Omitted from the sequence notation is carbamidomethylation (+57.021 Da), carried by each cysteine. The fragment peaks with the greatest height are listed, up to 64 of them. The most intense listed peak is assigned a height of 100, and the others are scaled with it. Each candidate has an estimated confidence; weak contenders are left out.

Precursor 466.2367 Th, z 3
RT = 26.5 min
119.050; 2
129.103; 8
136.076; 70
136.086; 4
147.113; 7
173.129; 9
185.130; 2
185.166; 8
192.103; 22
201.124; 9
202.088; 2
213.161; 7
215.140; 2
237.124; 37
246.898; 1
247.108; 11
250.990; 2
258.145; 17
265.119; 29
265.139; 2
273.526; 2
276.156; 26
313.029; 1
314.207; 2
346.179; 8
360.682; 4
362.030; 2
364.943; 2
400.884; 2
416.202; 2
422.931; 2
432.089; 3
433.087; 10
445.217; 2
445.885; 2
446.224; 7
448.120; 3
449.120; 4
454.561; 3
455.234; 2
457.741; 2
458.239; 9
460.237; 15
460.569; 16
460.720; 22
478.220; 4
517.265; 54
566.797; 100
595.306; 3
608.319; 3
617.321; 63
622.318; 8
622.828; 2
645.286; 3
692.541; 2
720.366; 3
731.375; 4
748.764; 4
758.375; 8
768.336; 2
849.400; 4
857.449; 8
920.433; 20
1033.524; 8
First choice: YTVLAENKSDEK (99%)
PTMs: none
Mass error: +0.1 ppm
Cleavages seen: 9 of 11
Source protein: Splicing factor, suppressor of white-apricot homolog (SFSWAP, Q12872)
Location: 265-276
Stretches of unproven order: N7-K8, S9-D10
Annotation: 566.797 y10 2+, 136.076 imm(Y), 617.321 y11 2+, 517.265 y9 2+, 237.124 a2, 265.119 b2, 276.156 y2, 460.720 y8 2+, 920.433 y8, 258.145 y2-H2O, 460.569 p-NH3 3+, 460.237 p-H2O 3+, 247.108 b2-H2O, 201.124 int. TV, 173.129 int. TV-CO, 185.166 int. VL-CO, 1033.524 y9, 129.103 y1-H2O, 346.179 b3-H2O, 147.113 y1, 213.161 int. VL, 360.682 y6 2+, 849.400 y7, 478.220 y4, 608.319 y11-H2O 2+, 314.207 int. TVL, 416.202 y7-H2O 2+, 185.130 int. LA

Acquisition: Species of origin: Homo sapiens. Digestion of the proteins employed trypsin. The technique used to fragment the peptides was HCD.